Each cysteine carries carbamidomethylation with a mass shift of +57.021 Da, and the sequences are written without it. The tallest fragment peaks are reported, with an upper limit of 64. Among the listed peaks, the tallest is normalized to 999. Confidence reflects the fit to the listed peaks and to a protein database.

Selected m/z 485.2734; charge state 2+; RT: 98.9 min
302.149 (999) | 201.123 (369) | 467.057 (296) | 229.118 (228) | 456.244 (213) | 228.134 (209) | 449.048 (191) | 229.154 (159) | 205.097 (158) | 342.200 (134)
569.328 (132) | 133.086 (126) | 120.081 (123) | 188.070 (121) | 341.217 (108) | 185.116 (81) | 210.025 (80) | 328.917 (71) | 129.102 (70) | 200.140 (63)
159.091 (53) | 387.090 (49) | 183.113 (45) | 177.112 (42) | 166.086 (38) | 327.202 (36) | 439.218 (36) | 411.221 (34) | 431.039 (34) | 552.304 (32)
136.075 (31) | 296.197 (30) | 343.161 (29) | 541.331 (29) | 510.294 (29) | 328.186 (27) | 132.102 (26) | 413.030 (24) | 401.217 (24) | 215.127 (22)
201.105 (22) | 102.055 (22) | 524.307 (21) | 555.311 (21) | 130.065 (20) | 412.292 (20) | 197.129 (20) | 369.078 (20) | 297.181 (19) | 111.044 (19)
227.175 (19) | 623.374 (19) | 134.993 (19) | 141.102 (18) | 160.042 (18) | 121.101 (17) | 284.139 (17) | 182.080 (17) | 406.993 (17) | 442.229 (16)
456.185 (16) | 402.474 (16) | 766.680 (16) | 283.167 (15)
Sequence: DLLNIVPW, 0.99
Molecular formula: C47H72N10O12
Calculated monoisotopic mass: 968.5331 Da
Precursor error: -0.9 ppm
Protein: RING-type E3 ubiquitin-protein ligase PPIL2 (PPIL2, Q13356)
Neutral mass: 968.532 Da
Order taken from the database: D1-L2
Identified fragments:
- 205.10: y1
- 302.15: y2
- 401.22: y3
- 229.12: b2
- 342.20: b3
- 456.24: b4
- 569.33: b5
- 284.14: y2-H2O
- 439.22: b4-NH3
- 552.30: b5-NH3
- 201.12: a2
- 541.33: a5
- 197.13: internal-VP
- 200.14: internal-LN-CO
- 227.18: internal-LL
- 228.13: internal-LN
- 327.20: internal-NIV
- 341.22: internal-LLN
- 159.09: Imm-W

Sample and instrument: The sample analysed here came from Homo sapiens. Sample details: material: prefrontal cortex, sarkosyl-insoluble filament extract; clinical group: FTLD-TDP type C; extract: sarkosyl-insoluble, chymotrypsin digest; fraction: 1. Protease: chymotrypsin. The instrument was Q Exactive Plus, and the fragmentation method was HCD.